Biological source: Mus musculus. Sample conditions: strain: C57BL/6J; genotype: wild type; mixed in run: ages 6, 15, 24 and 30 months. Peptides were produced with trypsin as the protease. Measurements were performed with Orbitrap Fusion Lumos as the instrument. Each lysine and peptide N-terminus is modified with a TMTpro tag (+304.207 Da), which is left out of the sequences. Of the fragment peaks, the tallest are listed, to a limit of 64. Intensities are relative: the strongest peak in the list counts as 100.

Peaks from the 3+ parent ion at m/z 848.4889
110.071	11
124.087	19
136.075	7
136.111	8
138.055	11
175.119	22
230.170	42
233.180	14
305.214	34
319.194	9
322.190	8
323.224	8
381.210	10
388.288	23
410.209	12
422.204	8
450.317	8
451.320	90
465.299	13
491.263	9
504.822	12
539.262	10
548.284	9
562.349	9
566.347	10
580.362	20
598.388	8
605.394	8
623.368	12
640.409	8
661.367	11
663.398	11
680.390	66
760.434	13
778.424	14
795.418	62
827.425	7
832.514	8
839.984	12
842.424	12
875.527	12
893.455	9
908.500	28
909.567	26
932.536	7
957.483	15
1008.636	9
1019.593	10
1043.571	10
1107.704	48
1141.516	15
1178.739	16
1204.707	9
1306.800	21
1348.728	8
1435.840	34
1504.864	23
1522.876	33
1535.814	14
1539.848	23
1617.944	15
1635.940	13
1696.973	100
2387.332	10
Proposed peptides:
1. GKDVVAQESLLDGGN(deam)K (very high, 99%)
Chemical formula: C92[13C]21H190N22[15N]6O36 | Explained intensity: 48% | Bonds covered: 13 of 15 | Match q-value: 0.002 | From protein: Agrin (Agrn, M0QWP1) | Location: 78-93 | Taxon: Mus musculus | Order not shown by the fragments: G1-D3
Labelled peaks: 451.320 = y1; 566.347 = y2; 623.368 = y3; 680.390 = y4; 795.418 = y5; 908.500 = y6; 1535.814 = y12; 909.567 = b3; 1008.636 = b4; 504.822 = b4 2+; 1107.704 = b5; 1178.739 = b6; 1306.800 = b7; 1435.840 = b8; 1522.876 = b9; 1635.940 = b10; 932.536 = b12 2+; 1504.864 = b9-H2O; 1617.944 = b10-H2O; 305.214 = whole tag